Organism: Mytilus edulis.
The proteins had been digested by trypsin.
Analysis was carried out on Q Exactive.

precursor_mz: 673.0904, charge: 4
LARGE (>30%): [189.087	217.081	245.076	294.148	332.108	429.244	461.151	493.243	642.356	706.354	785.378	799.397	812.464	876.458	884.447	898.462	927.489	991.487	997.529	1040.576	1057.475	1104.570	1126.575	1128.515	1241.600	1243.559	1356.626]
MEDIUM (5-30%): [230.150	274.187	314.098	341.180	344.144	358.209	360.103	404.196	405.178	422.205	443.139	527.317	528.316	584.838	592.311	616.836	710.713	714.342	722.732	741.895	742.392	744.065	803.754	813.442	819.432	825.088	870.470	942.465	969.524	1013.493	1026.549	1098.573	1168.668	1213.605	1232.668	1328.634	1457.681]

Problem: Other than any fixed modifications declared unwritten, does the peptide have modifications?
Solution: Yes. Modification entry: oxidation on M23.

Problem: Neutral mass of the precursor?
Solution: (m/z − 1.00728) × 4 = 2688.332 Da.

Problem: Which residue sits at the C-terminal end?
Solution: Lysine, written K.

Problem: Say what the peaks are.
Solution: {"294.148": "y2", "422.205": "y3", "493.243": "y4", "592.311": "y5", "706.354": "y6", "819.432": "y7", "876.458": "y8", "991.487": "y9", "1104.570": "y10", "1232.668": "y11", "616.836": "y11 2+", "710.713": "y19 3+", "825.088": "y22 3+", "217.081": "b2", "332.108": "b3", "461.151": "b4", "1457.681": "b13", "799.397": "b22 3+", "230.150": "y2-CH4SO", "358.209": "y3-CH4SO", "404.196": "y3-H2O", "405.178": "y3-NH3", "429.244": "y4-CH4SO", "528.316": "y5-CH4SO", "642.356": "y6-CH4SO", "812.464": "y8-CH4SO", "927.489": "y9-CH4SO", "1040.576": "y10-CH4SO", "1168.668": "y11-CH4SO", "584.838": "y11-CH4SO 2+", "314.098": "b3-H2O", "443.139": "b4-H2O", "189.087": "a2", "344.144": "int DEV", "360.103": "int DDE"}

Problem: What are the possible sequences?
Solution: TDDEVVAREEEAIKLDGLNVAQM[Oxidation]K
Match probability: 0.99

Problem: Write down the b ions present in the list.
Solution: b2, b3, b4, b13 and b22.

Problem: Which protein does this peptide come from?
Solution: HSP90B (MEDL_30204, A0A8S3S5L7), residues 46 to 69.

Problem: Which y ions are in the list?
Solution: y2, y3, y4, y5, y6, y7, y8, y9, y10, y11, y19 and y22.

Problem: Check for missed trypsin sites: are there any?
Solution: The number of missed sites is 2: after R8 and K14.